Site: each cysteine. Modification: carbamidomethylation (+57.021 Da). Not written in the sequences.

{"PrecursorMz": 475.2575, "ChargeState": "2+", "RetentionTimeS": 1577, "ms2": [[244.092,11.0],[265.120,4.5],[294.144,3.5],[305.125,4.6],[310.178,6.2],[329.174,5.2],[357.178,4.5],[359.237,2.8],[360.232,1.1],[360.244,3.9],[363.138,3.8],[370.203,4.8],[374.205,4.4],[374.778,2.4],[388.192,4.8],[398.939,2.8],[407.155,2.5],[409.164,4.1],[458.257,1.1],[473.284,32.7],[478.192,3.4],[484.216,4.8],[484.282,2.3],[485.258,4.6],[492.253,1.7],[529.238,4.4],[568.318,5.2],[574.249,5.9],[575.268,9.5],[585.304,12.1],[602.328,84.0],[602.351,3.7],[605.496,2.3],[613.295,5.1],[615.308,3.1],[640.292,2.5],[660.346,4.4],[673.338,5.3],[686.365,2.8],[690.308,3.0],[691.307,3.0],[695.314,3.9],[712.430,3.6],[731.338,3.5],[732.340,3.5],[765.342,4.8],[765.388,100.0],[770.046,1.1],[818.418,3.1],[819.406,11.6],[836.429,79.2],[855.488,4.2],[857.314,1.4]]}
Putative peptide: LAYENLAR (99%)
Mass error: -2.6 ppm | Share of listed intensity explained: 70% | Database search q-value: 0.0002 | From protein: TadC-related pilus assembly protein CpaH (cpaH, A0A0H3CC31) | Organism: Caulobacter vibrioides | Observed mass: 948.500 Da | Order not fixed by the main ion series: L6-R8
Peak annotations:
765.388 → y6
602.328 → y5
836.429 → y7
473.284 → y4
585.304 → y5-NH3
819.406 → y7-NH3
244.092 → int(EN)
574.249 → b5-NH3
357.178 → int(ENL)
478.192 → int(AYEN)
818.418 → y7-H2O
359.237 → y3
407.155 → int(YEN)

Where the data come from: The sample originates from Caulobacter vibrioides NA1000. Recorded for this sample: strain: NA1000; material: whole cells. Protease used: trypsin. Which instrument? timsTOF Pro.